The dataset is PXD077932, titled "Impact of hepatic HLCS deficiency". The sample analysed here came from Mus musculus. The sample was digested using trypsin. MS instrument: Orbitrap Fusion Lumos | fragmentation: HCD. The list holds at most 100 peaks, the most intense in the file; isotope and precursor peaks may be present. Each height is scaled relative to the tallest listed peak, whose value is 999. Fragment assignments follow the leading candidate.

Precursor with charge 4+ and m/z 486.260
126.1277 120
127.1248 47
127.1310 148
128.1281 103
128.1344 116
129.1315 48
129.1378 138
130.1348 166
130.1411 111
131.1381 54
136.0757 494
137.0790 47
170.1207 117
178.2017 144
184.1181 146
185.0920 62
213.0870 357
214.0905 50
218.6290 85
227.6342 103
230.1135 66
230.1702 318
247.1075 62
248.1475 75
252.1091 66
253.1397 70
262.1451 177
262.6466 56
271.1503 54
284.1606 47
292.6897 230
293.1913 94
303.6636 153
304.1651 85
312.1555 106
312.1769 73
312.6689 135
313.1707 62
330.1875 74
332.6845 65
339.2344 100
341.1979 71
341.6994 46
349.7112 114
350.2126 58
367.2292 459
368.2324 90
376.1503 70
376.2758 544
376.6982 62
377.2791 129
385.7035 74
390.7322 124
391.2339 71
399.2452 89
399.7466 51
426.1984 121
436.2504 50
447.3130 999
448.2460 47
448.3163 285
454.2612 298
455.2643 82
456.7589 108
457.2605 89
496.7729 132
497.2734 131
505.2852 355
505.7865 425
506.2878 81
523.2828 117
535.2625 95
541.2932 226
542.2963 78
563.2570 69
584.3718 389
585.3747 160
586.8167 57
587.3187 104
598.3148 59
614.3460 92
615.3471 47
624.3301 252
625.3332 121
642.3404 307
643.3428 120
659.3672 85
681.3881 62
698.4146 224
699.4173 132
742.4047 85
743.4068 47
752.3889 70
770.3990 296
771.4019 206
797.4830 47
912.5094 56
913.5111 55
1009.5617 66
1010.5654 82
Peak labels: 376.2758 [y1 +K(tmt)]; 447.3130 [y2 +A]; 584.3718 [y3 +H]; 292.6897 [y3^2]; 698.4146 [y4 +N]; 349.7112 [y4^2]; 797.4830 [y5 +V]; 399.2452 [y5^2]; 912.5094 [y6 +D]; 456.7589 [y6^2]; 1009.5617 [y7 +P]; 505.2852 [y7^2]; 586.8167 [y8^2 +Y]; 367.2292 [b1 +(tmt)-H]; 184.1181 [b1^2]; 454.2612 [b2 +S]; 227.6342 [b2^2]; 541.2932 [b3 +S]; 271.1503 [b3^2]; 642.3404 [b4 +T]; 770.3990 [b5 +Q]; 385.7035 [b5^2]; 681.3881 [y4-NH3]; 341.1979 [y4-NH3^2]; 390.7322 [y5-NH3^2]; 448.2460 [y6-NH3^2]; 496.7729 [y7-NH3^2]; 436.2504 [b2-H2O]; 218.6290 [b2-H2O^2]; 523.2828 [b3-H2O]; 262.1451 [b3-H2O^2]; 624.3301 [b4-H2O]; 312.6689 [b4-H2O^2]; 752.3889 [b5-H2O]; 376.6982 [b5-H2O^2]; 339.2344 [a1]; 614.3460 [a4]; 742.4047 [a5]; 185.0920 [int PD-CO]; 213.0870 [int PD]; 230.1135 [int TQ]; 252.1091 [int NH]; 312.1555 [int PDV]; 376.1503 [int YPD]; 426.1984 [int PDVN]; 563.2570 [int PDVNH]; 136.0757 [Imm-Y]; 230.1702 [whole tag]; 126.1277 [tag reporter]; 127.1248 [tag reporter]; 127.1310 [tag reporter]; 128.1281 [tag reporter]; 128.1344 [tag reporter]; 129.1315 [tag reporter]; 129.1378 [tag reporter]; 130.1348 [tag reporter]; 130.1411 [tag reporter]; 131.1381 [tag reporter]; 137.0790 [Imm-Y M+1]; 214.0905 [int PD M+1]; 262.6466 [b3-H2O^2 M+1]; 293.1913 [y3^2 M+1]; 313.1707 [b4-H2O^2 M+1]; 341.6994 [y4-NH3^2 M+1]; 350.2126 [y4^2 M+1]; 368.2324 [b1 M+1]; 377.2791 [y1 M+1]; 391.2339 [y5-NH3^2 M+1]; 399.7466 [y5^2 M+1]; 448.3163 [y2 M+1]; 455.2643 [b2 M+1]; 457.2605 [y6^2 M+1]; 497.2734 [y7-NH3^2 M+1]; 505.7865 [y7^2 M+1]; 506.2878 [y7^2 M+2]; 542.2963 [b3 M+1]; 585.3747 [y3 M+1]; 615.3471 [a4 M+1]; 625.3332 [b4-H2O M+1]; 643.3428 [b4 M+1]; 699.4173 [y4 M+1]; 743.4068 [a5 M+1]; 771.4019 [b5 M+1]; 913.5111 [y6 M+1]; 1010.5654 [y7 M+1]
Rank 1: (tmt)-HSSTQYPDVNHAK(tmt) (confident)
Mods: a TMT 6/10/11-plex tag on the N-terminus and a TMT 6/10/11-plex tag on K13; Monoisotopic mass: 1941.0110 Da; Bond coverage: 12 of 12; Source protein: Malate dehydrogenase, cytoplasmic (Mdh1, P14152); Position in protein: 187-199; Precursor neutral mass: 1941.011 Da; Order not fixed by the main ion series: none